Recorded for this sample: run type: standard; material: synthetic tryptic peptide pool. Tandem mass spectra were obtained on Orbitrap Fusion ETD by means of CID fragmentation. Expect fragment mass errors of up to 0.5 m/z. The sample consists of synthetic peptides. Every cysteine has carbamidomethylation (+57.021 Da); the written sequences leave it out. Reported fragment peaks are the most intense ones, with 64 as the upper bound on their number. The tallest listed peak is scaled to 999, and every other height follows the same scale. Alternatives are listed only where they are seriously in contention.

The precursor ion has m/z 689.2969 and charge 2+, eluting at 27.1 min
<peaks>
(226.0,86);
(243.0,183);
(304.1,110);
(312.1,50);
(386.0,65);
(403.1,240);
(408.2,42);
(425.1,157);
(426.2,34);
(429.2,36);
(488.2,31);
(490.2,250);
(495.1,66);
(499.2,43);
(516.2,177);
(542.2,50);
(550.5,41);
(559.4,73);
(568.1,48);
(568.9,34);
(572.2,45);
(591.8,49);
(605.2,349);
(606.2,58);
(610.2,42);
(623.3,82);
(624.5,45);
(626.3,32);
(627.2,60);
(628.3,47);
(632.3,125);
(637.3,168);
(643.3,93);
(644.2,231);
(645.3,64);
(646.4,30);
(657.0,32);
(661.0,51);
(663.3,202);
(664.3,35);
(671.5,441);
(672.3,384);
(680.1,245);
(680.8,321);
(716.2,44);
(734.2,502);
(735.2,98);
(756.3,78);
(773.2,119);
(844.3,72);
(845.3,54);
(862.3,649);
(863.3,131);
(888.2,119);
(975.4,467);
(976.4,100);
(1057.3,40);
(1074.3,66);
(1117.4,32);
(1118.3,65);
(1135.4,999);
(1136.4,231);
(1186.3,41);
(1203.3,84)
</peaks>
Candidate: NQCLQEDWER
Match confidence: almost certain
Theoretical neutral mass: 1376.5779 Da
Precursor mass error: +1.0 ppm
Cleavages seen: 9 of 9
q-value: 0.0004
Termini: one end was not made by the enzyme
Order not fixed by the main ion series: none
Labelled peaks:
304.1	y2 +ER
490.2	y3 +W
605.2	y4 +D
734.2	y5 +E
862.3	y6 +Q
975.4	y7 +L
1135.4	y8 +C
568.1	y8(2+)
632.3	y9(2+) +Q
243.0	b2 +NQ
403.1	b3 +C
516.2	b4 +L
644.2	b5 +Q
773.2	b6 +E
888.2	b7 +D
1074.3	b8 +W
1203.3	b9 +E
716.2	y5-18
844.3	y6-18
1117.4	y8-18
1118.3	y8-17
623.3	y9-18(2+)
226.0	b2-17
386.0	b3-17
499.2	b4-17
626.3	b5-18
627.2	b5-17
756.3	b6-17
1057.3	b8-17
1186.3	b9-17
680.1	p-18(2+)
606.2	y4 iso1
645.3	b5 iso1
735.2	y5 iso1
863.3	y6 iso1
976.4	y7 iso1
1136.4	y8 iso1